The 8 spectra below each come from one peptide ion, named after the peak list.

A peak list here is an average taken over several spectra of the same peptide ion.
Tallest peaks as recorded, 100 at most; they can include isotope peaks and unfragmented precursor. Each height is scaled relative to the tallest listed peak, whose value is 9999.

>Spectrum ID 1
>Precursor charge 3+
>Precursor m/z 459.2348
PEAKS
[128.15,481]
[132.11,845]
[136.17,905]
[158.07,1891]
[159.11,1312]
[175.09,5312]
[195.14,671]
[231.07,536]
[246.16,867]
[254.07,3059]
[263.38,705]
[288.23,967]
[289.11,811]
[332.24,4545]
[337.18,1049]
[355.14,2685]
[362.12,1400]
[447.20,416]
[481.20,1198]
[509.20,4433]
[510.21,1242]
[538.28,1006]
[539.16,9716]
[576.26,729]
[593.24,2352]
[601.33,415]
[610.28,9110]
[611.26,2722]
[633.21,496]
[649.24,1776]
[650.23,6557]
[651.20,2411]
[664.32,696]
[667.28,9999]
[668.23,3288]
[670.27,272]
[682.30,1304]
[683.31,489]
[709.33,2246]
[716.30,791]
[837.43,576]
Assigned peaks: {"158.07": "y1-NH3", "175.09": "y1", "254.07": "b2", "337.18": "b3-H2O", "355.14": "b3 or b7++", "362.12": "y3-NH3", "481.20": "a5", "509.20": "b5", "510.21": "b5 13C", "539.16": "y4", "593.24": "b6-NH3 or b11-NH3++", "610.28": "b6 or y11++", "649.24": "y5-H2O", "650.23": "y5-NH3", "651.20": "y5-NH3 13C", "667.28": "y5", "668.23": "y5 13C", "709.33": "b7", "837.43": "b8"}
Peptide call: RPTPGTVQC[Carbamidomethyl]FGR
Match confidence: high
Order taken from the database: R1-P2, T3-G5, T6-V7, C9-G11

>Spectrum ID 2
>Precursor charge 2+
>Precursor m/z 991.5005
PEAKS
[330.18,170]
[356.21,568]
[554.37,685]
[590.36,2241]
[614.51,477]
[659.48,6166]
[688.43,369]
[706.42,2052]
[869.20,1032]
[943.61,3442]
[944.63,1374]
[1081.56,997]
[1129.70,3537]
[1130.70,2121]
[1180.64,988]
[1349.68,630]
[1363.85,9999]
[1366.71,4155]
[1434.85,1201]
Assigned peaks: {"688.43": "a8", "869.20": "y17++ or b18++", "943.61": "y9", "944.63": "y9 13C", "1129.70": "y11", "1130.70": "y11 13C", "1363.85": "y13", "1434.85": "y14"}
Peptide call: SSASNTAPHSVVADPTTLAR
Match confidence: fairly high
Order taken from the database: S1-T6, P8-H9, S10-V11, V12-R20

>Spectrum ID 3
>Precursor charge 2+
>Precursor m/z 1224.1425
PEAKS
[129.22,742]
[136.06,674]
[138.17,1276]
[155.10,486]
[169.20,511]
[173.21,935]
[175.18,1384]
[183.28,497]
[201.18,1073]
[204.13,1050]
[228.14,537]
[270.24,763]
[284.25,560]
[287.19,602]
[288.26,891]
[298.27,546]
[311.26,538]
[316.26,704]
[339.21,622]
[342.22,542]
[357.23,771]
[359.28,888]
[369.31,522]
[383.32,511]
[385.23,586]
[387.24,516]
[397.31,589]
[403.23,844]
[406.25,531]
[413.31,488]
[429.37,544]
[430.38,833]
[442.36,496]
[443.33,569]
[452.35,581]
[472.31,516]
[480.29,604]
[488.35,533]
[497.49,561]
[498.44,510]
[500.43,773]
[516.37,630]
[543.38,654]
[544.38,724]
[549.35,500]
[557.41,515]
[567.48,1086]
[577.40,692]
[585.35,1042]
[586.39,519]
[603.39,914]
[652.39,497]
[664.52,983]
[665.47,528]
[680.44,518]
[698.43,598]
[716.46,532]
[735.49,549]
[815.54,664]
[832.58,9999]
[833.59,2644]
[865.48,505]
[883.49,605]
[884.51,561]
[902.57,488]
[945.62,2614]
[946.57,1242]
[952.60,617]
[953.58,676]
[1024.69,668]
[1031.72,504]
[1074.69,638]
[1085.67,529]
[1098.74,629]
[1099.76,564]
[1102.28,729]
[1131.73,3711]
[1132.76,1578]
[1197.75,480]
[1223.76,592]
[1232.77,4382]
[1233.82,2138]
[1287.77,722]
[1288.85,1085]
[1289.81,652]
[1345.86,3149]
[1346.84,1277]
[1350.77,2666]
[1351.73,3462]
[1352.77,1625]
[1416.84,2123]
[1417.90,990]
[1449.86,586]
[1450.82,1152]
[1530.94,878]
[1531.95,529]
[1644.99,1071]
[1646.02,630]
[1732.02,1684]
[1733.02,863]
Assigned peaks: {"173.21": "a2", "175.18": "y1", "183.28": "b2-H2O", "201.18": "b2", "288.26": "b3 or y2", "342.22": "y3-NH3", "357.23": "b4-H2O", "359.28": "y3", "413.31": "y4-NH3", "430.38": "y4", "488.35": "b5", "577.40": "y5", "585.35": "b6-H2O", "603.39": "b6", "664.52": "y6", "665.47": "y6 13C", "698.43": "b7-H2O", "716.46": "b7", "735.49": "y7", "815.54": "y8-NH3", "832.58": "y8", "833.59": "y8 13C", "945.62": "y9", "946.57": "y9 13C", "1031.72": "b10", "1085.67": "b11-NH3", "1131.73": "y11", "1132.76": "y11 13C", "1197.75": "b12-H2O", "1232.77": "y12", "1233.82": "y12 13C", "1288.85": "a13", "1345.86": "y13", "1346.84": "y13 13C", "1416.84": "y14", "1417.90": "y14 13C", "1530.94": "y15", "1531.95": "y15 13C", "1644.99": "y16", "1646.02": "y16 13C", "1732.02": "y17", "1733.02": "y17 13C"}
Peptide call: SLSSLDLSNNALTGEIPASFAALR
Match confidence: high
Order taken from the database: S1-L2, S3-L5, G14-E15, A22-L23

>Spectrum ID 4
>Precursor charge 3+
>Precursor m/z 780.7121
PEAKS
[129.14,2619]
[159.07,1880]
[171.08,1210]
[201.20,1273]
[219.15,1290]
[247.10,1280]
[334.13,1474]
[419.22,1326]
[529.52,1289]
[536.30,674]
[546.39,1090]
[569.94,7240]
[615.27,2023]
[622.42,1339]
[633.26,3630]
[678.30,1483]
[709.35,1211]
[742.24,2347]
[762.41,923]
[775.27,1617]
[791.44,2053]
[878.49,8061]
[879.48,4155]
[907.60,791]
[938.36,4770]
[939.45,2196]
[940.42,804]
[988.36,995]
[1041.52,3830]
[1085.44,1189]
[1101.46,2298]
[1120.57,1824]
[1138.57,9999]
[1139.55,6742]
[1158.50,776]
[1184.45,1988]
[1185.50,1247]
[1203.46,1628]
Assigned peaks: {"129.14": "y1-H2O", "334.13": "b3", "569.94": "y10++", "709.35": "b6", "775.27": "b13++", "791.44": "y7", "878.49": "y8", "879.48": "y8 13C", "938.36": "b8", "939.45": "b8 13C", "1041.52": "y9", "1101.46": "b9", "1120.57": "y10-H2O", "1138.57": "y10", "1139.55": "y10 13C", "1184.45": "b10-H2O", "1185.50": "b10-H2O 13C"}
Peptide call: VPHM[Oxidation]LDNDYTPYSAVDIFVK
Match confidence: fairly high
Order taken from the database: V1-H3, M4-D6, N7-D8, A14-K20

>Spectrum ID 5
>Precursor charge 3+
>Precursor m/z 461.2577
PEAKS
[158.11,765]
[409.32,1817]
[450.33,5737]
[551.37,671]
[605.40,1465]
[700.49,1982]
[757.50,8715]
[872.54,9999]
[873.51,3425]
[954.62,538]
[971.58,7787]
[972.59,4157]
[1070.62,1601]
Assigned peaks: {"158.11": "y1-NH3", "450.33": "y3", "700.49": "y5", "757.50": "y6", "872.54": "y7", "873.51": "y7 13C", "954.62": "y8-NH3", "971.58": "y8", "972.59": "y8 13C", "1070.62": "y9"}
Peptide call: TLPVVDGHIQFR
Match confidence: high
Order taken from the database: T1-P3, H8-I9, Q10-R12

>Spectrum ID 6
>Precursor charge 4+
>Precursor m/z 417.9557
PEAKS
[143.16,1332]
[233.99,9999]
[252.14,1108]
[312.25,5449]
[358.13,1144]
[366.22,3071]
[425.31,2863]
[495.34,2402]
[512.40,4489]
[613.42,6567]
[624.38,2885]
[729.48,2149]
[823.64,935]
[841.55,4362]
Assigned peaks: {"312.25": "y2", "425.31": "y3", "495.34": "y4-NH3 or y12+++", "512.40": "y4", "613.42": "y5", "841.55": "y7"}
Peptide call: SVEM[Oxidation]VEHIDTSIHR
Match confidence: fairly high
Order taken from the database: S1-H7, I8-D9, H13-R14

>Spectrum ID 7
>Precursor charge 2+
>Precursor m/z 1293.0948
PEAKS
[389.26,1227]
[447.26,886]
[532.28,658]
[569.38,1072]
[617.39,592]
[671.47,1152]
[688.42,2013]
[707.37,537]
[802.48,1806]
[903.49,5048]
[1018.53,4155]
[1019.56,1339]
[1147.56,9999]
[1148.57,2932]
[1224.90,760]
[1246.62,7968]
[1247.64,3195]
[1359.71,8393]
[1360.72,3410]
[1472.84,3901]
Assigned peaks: {"389.26": "b4-H2O", "671.47": "y6-NH3 or y12-H2O++", "688.42": "y6", "802.48": "y7", "903.49": "y8", "1018.53": "y9", "1019.56": "y9 13C", "1147.56": "y10", "1148.57": "y10 13C", "1246.62": "y11", "1247.64": "y11 13C", "1359.71": "y12", "1360.72": "y12 13C", "1472.84": "y13"}
Peptide call: SYGVESFDDLLLVEDTNNPGMNR
Match confidence: fairly high
Order taken from the database: S1-L10, N18-R23

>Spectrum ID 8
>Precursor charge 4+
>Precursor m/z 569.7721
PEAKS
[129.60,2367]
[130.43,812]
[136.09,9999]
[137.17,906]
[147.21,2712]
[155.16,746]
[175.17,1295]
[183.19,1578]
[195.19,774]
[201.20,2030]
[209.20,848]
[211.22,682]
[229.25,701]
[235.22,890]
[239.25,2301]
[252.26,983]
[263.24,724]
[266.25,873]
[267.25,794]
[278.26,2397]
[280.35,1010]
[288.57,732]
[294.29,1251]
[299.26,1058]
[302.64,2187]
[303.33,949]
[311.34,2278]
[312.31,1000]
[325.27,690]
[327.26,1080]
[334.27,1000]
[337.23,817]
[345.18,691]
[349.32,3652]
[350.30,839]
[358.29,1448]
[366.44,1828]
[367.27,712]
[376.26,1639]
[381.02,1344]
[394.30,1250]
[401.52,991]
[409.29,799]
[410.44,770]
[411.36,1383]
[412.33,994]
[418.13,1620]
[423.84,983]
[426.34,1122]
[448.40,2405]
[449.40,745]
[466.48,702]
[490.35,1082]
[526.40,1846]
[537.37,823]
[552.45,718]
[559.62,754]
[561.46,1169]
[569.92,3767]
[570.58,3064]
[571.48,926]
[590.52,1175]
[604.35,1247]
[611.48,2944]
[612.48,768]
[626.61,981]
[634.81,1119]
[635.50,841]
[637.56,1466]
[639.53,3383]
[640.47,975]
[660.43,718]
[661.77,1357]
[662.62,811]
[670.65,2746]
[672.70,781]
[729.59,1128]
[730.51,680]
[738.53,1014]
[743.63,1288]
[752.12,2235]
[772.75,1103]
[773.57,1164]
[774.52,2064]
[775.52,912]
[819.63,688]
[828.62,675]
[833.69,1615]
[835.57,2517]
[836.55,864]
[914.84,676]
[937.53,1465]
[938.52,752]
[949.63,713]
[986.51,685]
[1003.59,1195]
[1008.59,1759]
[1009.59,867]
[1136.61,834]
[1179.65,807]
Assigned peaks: {"136.09": "imm. Y", "147.21": "y1", "211.22": "a2", "239.25": "b2", "278.26": "y2", "349.32": "y3", "350.30": "y3 13C", "358.29": "b3-H2O", "376.26": "b3", "448.40": "y4", "449.40": "y4 13C", "490.35": "b4", "604.35": "b5", "611.48": "y5", "612.48": "y5 13C", "637.56": "y10++", "670.65": "b12++", "729.59": "y12++", "752.12": "b13++", "774.52": "y6", "775.52": "y6 13C", "833.69": "b14++", "937.53": "y7", "938.52": "y7 13C", "1003.59": "b9", "1008.59": "y8", "1009.59": "y8 13C", "1136.61": "y9"}
Peptide call: THHNNQSLAHQAYYYVAMK
Match confidence: high
Order taken from the database: T1-H2, Q6-S7, L8-A9

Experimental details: Derived from Zea mays. MS/MS fragmentation: HCD. MS2 resolution: low (0.5 m/z tolerance).